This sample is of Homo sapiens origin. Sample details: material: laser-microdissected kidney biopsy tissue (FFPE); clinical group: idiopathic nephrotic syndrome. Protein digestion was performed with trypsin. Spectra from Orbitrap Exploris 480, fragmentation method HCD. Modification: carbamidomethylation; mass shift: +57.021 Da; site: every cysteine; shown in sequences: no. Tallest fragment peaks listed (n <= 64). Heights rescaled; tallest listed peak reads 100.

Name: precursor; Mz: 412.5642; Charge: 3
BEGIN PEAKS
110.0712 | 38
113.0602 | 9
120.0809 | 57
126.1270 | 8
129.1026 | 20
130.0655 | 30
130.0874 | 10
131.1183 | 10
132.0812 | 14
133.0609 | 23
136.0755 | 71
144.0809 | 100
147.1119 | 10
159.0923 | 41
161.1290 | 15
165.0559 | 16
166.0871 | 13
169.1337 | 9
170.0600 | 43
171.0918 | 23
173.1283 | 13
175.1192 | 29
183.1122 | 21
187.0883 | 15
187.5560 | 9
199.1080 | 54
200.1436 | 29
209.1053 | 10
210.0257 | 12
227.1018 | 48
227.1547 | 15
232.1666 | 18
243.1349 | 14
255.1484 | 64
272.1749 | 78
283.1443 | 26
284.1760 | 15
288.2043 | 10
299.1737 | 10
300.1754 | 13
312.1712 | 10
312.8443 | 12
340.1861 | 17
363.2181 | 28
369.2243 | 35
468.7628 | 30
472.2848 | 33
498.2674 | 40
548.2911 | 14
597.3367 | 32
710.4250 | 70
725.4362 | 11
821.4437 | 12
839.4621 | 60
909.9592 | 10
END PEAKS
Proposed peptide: unknown
Observed mass: 1234.671 Da